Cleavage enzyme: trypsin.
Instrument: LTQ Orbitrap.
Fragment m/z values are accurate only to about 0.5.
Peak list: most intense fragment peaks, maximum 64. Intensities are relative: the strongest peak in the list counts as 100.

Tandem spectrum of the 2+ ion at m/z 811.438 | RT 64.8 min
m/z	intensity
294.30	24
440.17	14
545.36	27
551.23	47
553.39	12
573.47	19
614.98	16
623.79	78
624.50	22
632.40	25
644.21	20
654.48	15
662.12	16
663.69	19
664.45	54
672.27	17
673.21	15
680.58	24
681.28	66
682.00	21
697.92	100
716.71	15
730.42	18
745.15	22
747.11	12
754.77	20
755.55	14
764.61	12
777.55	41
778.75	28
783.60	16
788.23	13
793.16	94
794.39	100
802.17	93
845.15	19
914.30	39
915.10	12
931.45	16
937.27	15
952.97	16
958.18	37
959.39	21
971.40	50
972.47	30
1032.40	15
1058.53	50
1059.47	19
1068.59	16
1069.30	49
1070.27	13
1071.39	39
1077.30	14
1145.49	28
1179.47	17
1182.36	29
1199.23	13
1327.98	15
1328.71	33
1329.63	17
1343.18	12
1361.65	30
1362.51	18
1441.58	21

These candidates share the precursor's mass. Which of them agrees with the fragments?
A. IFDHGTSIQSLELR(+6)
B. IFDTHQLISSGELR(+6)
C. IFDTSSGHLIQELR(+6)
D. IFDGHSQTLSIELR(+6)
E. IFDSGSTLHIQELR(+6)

It is C, IFDTSSGHLIQELR(+6). b and y ions with a match: 9 for A, 12 for B, 19 for C, 9 for D and 13 for E.

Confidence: 99%
Assignments: y2 at 294.30, y4 at 551.23, y10++ at 573.47, y11++ at 623.79, y5 at 664.45, y12++ at 681.28, y13++ at 754.77, y6 at 777.55, precursor-H2O++ at 802.17, b8 at 845.15, y7 at 914.30, y7 isotope at 915.10, b9 at 958.18, y8 at 971.40, y8 isotope at 972.47, y9 at 1058.53, y9 isotope at 1059.47, b10 at 1071.39, y10 at 1145.49, b11-NH3 at 1182.36, b12 at 1328.71, b12 isotope at 1329.63, y12 at 1361.65, y12 isotope at 1362.51, b13 at 1441.58